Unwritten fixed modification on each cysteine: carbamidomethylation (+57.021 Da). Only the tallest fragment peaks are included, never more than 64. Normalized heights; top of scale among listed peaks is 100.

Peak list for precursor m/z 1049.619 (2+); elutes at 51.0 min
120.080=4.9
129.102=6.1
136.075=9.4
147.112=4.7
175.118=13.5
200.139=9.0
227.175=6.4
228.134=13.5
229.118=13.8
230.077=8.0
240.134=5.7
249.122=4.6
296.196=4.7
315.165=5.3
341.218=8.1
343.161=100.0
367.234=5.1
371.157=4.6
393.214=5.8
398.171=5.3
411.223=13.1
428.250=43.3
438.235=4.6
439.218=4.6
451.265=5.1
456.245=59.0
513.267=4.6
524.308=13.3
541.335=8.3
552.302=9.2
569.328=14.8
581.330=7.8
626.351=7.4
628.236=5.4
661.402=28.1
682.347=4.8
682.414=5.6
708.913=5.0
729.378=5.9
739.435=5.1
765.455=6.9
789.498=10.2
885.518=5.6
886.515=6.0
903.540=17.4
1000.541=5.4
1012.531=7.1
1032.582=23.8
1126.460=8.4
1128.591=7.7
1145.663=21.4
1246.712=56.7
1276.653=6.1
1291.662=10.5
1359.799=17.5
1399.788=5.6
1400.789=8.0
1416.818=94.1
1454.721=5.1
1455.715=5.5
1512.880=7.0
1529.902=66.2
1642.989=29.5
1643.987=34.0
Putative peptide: LDNIILGITLENKPLYLR 0.99
Modified residues: none; Backbone bonds with an ion: 14 of 17; Taxon: Prevotella intermedia; Measured neutral mass: 2097.223 Da; Residues the ladder does not order: L1-D2, P14-L15, Y16-L17
Peak assignments: 136.075 Y immonium, 175.118 y1, 200.139 internal NI-CO, 227.175 internal II, 228.134 internal NI, 229.118 b2, 230.077 internal DN, 315.165 a3, 341.218 internal NII, 343.161 b3, 428.250 a4, 438.235 b4-H2O, 439.218 b4-NH3, 451.265 y3, 456.245 b4, 541.335 a5, 552.302 b5-NH3, 569.328 b5, 661.402 y5, 682.414 b6, 708.913 y12++, 739.435 b7, 765.455 y13++, 789.498 y6, 886.515 y7-NH3, 903.540 y7, 1032.582 y8, 1145.663 y9, 1246.712 y10, 1359.799 y11, 1399.788 y12-NH3, 1400.789 y12-NH3 M+1, 1416.818 y12, 1512.880 y13-NH3, 1529.902 y13, 1642.989 y14, 1643.987 y14 M+1

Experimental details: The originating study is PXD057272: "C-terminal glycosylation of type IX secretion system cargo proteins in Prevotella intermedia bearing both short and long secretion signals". The sample under study is from Prevotella intermedia ATCC 25611 = DSM 20706. Sample conditions: strain: ATCC 25611; medium: brain-heart infusion and tryptic soy broth with hemin, vitamin K and cysteine; time: 24 h growth. Protein cleavage by trypsin. Instrument of acquisition: Orbitrap Fusion Lumos.